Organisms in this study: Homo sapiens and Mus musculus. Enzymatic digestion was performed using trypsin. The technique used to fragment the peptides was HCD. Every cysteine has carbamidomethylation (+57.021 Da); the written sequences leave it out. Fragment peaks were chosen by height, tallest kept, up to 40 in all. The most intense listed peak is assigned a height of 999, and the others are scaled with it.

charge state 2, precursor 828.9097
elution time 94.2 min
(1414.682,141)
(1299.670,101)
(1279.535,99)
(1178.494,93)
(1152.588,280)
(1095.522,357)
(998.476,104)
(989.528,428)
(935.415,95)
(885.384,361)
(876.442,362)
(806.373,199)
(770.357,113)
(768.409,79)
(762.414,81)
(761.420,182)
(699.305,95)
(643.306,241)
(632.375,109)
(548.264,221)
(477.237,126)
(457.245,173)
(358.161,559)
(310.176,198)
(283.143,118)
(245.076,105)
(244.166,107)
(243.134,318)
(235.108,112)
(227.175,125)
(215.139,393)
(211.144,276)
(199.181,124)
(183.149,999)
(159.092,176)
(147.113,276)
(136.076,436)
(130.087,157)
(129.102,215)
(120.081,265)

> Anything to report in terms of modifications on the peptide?
Negative.

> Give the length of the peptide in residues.
The peptide is 13 residues long.

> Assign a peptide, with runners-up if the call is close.
LEDFYLDEERTVK - confident

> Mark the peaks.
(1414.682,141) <y11>
(1299.670,101) <y10>
(1279.535,99) <?>
(1178.494,93) <?>
(1152.588,280) <y9>
(1095.522,357) <?>
(998.476,104) <?>
(989.528,428) <y8>
(935.415,95) <?>
(885.384,361) <?>
(876.442,362) <y7>
(806.373,199) <?>
(770.357,113) <?>
(768.409,79) <?>
(762.414,81) <?>
(761.420,182) <y6>
(699.305,95) <?>
(643.306,241) <?>
(632.375,109) <y5>
(548.264,221) <?>
(477.237,126) <?>
(457.245,173) <?>
(358.161,559) <b3>
(310.176,198) <?>
(283.143,118) <?>
(245.076,105) <internal-ED>
(244.166,107) <?>
(243.134,318) <b2>
(235.108,112) <?>
(227.175,125) <?>
(215.139,393) <a2>
(211.144,276) <?>
(199.181,124) <?>
(183.149,999) <?>
(159.092,176) <?>
(147.113,276) <y1>
(136.076,436) <Imm-Y>
(130.087,157) <y1-NH3>
(129.102,215) <y1-H2O>
(120.081,265) <Imm-F>